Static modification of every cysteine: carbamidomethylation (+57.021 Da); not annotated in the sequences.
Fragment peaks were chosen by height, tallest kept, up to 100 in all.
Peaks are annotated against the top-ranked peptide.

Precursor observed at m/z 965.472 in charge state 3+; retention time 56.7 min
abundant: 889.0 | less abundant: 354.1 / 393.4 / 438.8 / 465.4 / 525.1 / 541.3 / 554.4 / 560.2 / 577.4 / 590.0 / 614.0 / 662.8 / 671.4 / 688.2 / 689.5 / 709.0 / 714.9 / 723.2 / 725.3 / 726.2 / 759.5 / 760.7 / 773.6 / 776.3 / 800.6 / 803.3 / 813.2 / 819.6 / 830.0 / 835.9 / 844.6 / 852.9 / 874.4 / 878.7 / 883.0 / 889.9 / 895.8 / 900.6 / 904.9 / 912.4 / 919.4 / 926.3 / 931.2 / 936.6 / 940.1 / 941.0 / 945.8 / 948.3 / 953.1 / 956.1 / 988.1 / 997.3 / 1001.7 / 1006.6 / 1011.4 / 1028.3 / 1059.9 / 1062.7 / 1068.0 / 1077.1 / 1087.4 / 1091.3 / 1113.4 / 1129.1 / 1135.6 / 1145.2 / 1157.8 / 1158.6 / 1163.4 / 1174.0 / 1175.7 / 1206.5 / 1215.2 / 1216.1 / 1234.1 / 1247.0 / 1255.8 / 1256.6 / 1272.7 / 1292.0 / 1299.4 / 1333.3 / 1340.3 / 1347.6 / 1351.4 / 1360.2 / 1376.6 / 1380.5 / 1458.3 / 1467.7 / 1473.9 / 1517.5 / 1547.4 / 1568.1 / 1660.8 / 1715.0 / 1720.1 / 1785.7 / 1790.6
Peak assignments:
  541.3 y5
  688.2 y6 +F
  759.5 y7 +A
  874.4 y8 +D
  1087.4 y10 +VN
  1347.6 y12 +LF
  1790.6 y17
  895.8 y17++
  1163.4 y21++
  889.0 y24+++ +PEL
  773.6 b14++
  1068.0 b19++
  1292.0 b24++
  1360.2 b25++ +H
  671.4 y6-NH3
  1247.0 b23-H2O++
Candidates:
  NDPELGKYWASLGDLFVNDAFGTAHR selected as M+1 - 60%
  N[+0.9840]DPELGKYWASLGDLFVNDAFGTAHR - 20%
  something unlisted - 20%
Either deamidation, or the instrument picked a heavier isotope.

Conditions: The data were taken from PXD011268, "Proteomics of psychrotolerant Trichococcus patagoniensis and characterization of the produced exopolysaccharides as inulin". The sample was prepared from Trichococcus patagoniensis. For digestion, trypsin was used. Spectra were recorded on LTQ Orbitrap using CID fragmentation. The fragment scans are low resolution (about ±0.5 m/z).